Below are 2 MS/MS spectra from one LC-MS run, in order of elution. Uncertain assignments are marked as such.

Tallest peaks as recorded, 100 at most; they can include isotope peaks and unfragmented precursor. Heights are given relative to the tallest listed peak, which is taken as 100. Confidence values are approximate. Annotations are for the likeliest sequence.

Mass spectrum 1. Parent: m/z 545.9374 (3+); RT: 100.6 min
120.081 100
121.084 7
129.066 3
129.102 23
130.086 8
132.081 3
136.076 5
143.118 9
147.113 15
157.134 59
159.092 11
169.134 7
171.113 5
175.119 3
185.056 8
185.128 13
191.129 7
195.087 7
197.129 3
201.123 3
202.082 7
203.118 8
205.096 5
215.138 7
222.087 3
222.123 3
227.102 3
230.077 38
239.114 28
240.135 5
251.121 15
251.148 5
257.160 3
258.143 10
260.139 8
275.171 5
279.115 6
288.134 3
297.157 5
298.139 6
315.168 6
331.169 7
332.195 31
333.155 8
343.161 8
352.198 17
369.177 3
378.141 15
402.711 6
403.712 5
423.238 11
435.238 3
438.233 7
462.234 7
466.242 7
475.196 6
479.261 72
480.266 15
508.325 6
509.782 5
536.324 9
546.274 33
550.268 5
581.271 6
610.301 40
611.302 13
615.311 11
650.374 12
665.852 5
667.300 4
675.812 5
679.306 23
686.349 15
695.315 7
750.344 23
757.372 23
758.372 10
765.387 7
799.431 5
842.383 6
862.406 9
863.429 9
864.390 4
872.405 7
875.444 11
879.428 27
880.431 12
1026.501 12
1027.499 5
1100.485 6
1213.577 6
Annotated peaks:
147.11: y1 +K
275.17: y2 +Q
332.20: y3 +G
479.26: y4 +F
240.14: y4++
610.30: y5 +M
757.37: y6 +F
1100.49: y9 +NN[Deamidated]N
1213.58: y10 +L
675.81: y11++ +H
185.13: b2 +AI
423.24: b4 +TH
536.32: b5 +L
650.37: b6 +N
765.39: b7 +N[Deamidated]
879.43: b8 +N
1026.50: b9 +F
129.10: y1-H2O
130.09: y1-NH3
257.16: y2-H2O
258.14: y2-NH3
315.17: y3-NH3
462.23: y4-NH3
667.30: y11-NH3++
203.12: b4-H2O++
862.41: b8-NH3
157.13: a2
508.33: a5
197.13: int(IT-H2O)
202.08: int(NN[Deamidated]-CO)
205.10: int(FG)
215.14: int(IT)
230.08: int(NN[Deamidated])
239.11: int(TH)
251.12: int(FM-CO)
251.15: int(HL)
279.12: int(FM)
333.16: int(FGQ)
343.16: int(LNN[Deamidated])
352.20: int(ITH)
466.24: int(THLN)
120.08: imm F
121.08: imm F 13C
480.27: y4 13C
611.30: y5 13C
758.37: y6 13C
880.43: b8 13C
1027.50: b9 13C
Proposed peptide: AITHLNN[Deamidated]NFMFGQK
Confidence: tentative, 45%
Lower-ranked matches: AITHLNNN[Deamidated]FMFGQK, doubtful, 35%; AITHLN[Deamidated]NNFMFGQK, doubtful, 20%
Same sequence; the site is what is uncertain.
Species: Homo sapiens

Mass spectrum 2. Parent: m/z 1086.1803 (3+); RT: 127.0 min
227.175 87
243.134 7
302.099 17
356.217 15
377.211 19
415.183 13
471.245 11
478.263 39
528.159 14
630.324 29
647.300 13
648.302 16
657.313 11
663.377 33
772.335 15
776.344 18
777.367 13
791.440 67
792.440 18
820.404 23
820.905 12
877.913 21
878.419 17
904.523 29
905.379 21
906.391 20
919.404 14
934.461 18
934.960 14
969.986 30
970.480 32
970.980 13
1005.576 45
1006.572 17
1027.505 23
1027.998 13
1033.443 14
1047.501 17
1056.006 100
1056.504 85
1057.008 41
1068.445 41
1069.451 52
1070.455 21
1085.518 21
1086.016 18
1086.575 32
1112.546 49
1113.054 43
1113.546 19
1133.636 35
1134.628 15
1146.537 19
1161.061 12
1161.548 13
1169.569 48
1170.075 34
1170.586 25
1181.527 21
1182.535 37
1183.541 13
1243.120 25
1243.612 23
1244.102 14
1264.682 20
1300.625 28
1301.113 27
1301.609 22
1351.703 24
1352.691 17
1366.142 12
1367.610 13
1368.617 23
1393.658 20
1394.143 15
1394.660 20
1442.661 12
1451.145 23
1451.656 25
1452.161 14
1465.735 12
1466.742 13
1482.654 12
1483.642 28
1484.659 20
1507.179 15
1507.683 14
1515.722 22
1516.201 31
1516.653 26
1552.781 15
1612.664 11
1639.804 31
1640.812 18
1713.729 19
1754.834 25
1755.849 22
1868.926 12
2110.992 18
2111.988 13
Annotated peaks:
377.21: y3 +TTR
478.26: y4 +T
663.38: y5 +K[Carbamidomethyl]
791.44: y6 +Q
904.52: y7 +I
1005.58: y8 +T
1133.64: y9 +Q
1264.68: y10 +M
1351.70: y11 +S
1465.74: y12 +N
1552.78: y13 +S
1639.80: y14 +S
820.40: y14++
1754.83: y15 +D
877.91: y15++
934.46: y16++ +L
969.99: y17++ +A
1027.51: y18++ +D
2110.99: y19 +G
1056.01: y19++
1112.55: y20++ +L
1169.57: y21++ +N
1243.12: y22++ +F
1300.63: y23++ +D
1393.66: y25++ +GE
1451.15: y26++ +D
227.18: b2 +LL
356.22: b3 +E
471.25: b4 +D
657.31: b6 +GE
772.34: b7 +D
919.40: b8 +F
1033.44: b9 +N
1146.54: b10 +L
1047.50: y19-NH3++
1161.06: y21-NH3++
1442.66: y26-NH3++
1507.18: y27-NH3++
1482.65: b27-NH3++
243.13: int(LE)
302.10: int(EDG)
415.18: int(LEDG)
792.44: y6 13C
820.91: y14++ 13C
878.42: y15++ 13C
934.96: y16++ 13C
970.48: y17++ 13C
970.98: y17++ 13C2
1006.57: y8 13C
1028.00: y18++ 13C
1056.50: y19++ 13C
1057.01: y19++ 13C2
1113.05: y20++ 13C
1113.55: y20++ 13C2
1170.08: y21++ 13C
1170.59: y21++ 13C2
1243.61: y22++ 13C
1451.66: y26++ 13C
1452.16: y26++ 13C2
1466.74: y12 13C
1507.68: y27-NH3++ 13C
1640.81: y14 13C
1755.85: y15 13C
2111.99: y19 13C
Proposed peptide: LLEDGEDFNLGDALDSSNSMQTIQK[Carbamidomethyl]TTTR
Confidence: fairly confident, 90%
Lower-ranked matches: -
Modified residues: carbamidomethylation on K25
Elemental formula: C134H218N38O54S
Calculated mass: 3255.5201 Da
Species: Homo sapiens

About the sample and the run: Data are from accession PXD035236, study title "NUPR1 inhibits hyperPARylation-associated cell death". Sample organism: Homo sapiens. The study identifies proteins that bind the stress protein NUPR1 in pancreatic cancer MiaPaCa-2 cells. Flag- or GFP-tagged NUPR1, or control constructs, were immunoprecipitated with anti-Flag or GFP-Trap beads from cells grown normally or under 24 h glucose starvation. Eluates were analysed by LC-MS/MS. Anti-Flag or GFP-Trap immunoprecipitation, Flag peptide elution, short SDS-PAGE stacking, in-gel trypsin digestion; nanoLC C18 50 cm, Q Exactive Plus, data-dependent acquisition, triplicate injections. Recorded for this sample: strain: MiaPaCa-2; material: cell lysate immunoprecipitate; genotype: Flag-NUPR1 overexpression; treatment: glucose starvation; time: 24 h; extract: anti-Flag immunoprecipitation. The sample was digested using trypsin. The fragmentation method was HCD, and the measurements were made on Q Exactive Plus.